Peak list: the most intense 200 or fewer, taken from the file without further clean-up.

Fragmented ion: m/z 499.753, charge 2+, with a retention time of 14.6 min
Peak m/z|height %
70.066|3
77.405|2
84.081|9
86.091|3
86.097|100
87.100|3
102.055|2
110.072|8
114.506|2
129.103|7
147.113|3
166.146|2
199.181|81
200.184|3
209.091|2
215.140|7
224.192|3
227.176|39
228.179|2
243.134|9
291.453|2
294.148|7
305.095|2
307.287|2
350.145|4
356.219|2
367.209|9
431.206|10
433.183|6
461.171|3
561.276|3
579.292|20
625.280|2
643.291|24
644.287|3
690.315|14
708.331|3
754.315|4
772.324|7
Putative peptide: LLEPDHM[Oxidation]K (99%)
PTMs: oxidation on M7
Order not fixed by the main ion series: P4-D5
Peak annotations: 147.113 -> y1 | 294.148 -> y2 | 431.206 -> y3 | 643.291 -> y5 | 772.324 -> y6 | 227.176 -> b2 | 356.219 -> b3 | 129.103 -> y1-H2O | 367.209 -> y3-CH4SO | 579.292 -> y5-CH4SO | 625.280 -> y5-H2O | 708.331 -> y6-CH4SO | 754.315 -> y6-H2O | 199.181 -> a2 | 215.140 -> internal-LE-CO | 243.134 -> internal-LE | 350.145 -> internal-PDH | 70.066 -> imm P | 84.081 -> imm K-NH3 | 86.097 -> imm L/I | 102.055 -> imm E | 110.072 -> imm H | 87.100 -> imm L/I 13C | 200.184 -> a2 13C | 228.179 -> b2 13C

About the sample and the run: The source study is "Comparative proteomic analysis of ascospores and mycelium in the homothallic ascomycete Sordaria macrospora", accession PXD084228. The sample originates from Sordaria macrospora. Experimental condition: genotype: wild type; medium: SWG medium. Digestion: trypsin. These are HCD spectra acquired on Q Exactive HF.